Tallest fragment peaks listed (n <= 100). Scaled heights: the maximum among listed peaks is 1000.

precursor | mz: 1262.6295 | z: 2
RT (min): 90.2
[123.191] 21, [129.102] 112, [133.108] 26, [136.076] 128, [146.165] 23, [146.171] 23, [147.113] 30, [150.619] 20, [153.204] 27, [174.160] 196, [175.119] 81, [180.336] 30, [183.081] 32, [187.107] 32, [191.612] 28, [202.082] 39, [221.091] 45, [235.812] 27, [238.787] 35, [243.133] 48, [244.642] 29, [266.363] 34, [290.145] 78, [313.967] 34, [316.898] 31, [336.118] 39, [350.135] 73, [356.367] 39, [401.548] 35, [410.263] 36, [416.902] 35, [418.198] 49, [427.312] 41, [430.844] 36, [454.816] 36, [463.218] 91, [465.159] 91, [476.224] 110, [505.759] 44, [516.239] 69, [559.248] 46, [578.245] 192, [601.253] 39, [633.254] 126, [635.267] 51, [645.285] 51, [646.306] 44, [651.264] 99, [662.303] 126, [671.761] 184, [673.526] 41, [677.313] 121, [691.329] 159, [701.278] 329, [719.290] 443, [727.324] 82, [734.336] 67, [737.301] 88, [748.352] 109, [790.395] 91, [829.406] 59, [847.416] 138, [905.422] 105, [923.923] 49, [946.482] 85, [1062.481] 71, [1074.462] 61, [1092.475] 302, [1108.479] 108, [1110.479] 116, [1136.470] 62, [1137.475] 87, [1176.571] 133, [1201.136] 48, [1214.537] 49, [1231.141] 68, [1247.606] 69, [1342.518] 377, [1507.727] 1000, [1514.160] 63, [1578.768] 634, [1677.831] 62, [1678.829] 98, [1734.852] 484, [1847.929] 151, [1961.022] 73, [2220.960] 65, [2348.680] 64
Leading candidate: VDGYELLGVAPYAGTLGSVWWDR - firm
Modifications: none; Theoretical neutral mass: 2523.2434 Da; Error: +0.4 ppm; Protein: Metalloaminopeptidase (LAP41, A0A1D8PJE0); Observed mass: 2523.244 Da
Peak labels: {"136.076": "imm Y", "175.119": "y1", "187.107": "a2", "221.091": "internal GY", "243.133": "internal EL", "290.145": "y2", "336.118": "internal DGY", "350.135": "internal GYE", "463.218": "internal GYEL", "465.159": "internal DGYE", "476.224": "y3", "662.303": "y4", "677.313": "b6", "790.395": "b7", "829.406": "b8-H2O", "847.416": "b8", "905.422": "y7", "946.482": "b9", "1176.571": "y10", "1247.606": "y11", "1507.727": "y13", "1578.768": "y14", "1677.831": "y15", "1678.829": "y15 iso1", "1734.852": "y16", "1847.929": "y17", "1961.022": "y18"}

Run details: Source species: Candida albicans. The sample: strain: SC5314; material: biofilm-derived extracellular vesicles; medium: RPMI 1640 with HEPES; time: 48 h biofilm growth. Digestion: trypsin. Data were collected on Q Exactive HF.